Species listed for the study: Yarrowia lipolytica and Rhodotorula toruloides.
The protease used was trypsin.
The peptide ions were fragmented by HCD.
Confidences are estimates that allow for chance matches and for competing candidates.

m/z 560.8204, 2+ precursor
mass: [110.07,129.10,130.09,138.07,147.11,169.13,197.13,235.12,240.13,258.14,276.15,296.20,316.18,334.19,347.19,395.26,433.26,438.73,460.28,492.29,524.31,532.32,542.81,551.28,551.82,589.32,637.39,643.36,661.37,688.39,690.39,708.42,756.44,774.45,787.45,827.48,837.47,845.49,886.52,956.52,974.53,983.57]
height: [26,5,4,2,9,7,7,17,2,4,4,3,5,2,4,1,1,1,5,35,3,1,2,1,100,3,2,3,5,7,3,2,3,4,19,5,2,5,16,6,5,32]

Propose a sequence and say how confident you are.
HPVVVEIAEK
Certainty: 0.99

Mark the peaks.
551.82 parent-18^2 | 492.29 y9^2 | 983.57 y9 | 110.07 imm. H | 787.45 y7 | 235.12 b2 | 886.52 y8 | 147.11 y1 | 169.13 int. PV-28 | 197.13 int. PV | 688.39 y6 | 956.52 b9-18 | 827.48 b8-18 | 974.53 b9 | 661.37 b6 | 845.49 b8 | 316.18 b3-18 | 129.10 y1-18 | 460.28 y4 | 774.45 b7 | 276.15 y2 | 258.14 y2-18 | 347.19 y3 | 130.09 y1-17 | 296.20 int. PVV | 756.44 b7-18 | 643.36 b6-18 | 524.31 int. PVVVE | 589.32 y5 | 637.39 int. PVVVEI | 334.19 b3 | 532.32 b5 | 433.26 b4 | 395.26 int. PVVV

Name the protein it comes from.
FGENESH: predicted gene_5.409 protein (FGENESH: predicted gene_5.409, A0A0K3CDL2, Rhodotorula toruloides), residues 456 to 465 (not unique: other genes encoding it, 4).

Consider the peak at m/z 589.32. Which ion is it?
m/z 589.32: y5, the last 5 residues (EIAEK), charge 1+.

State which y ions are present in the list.
y1, y2, y3, y4, y5, y6, y7, y8 and y9.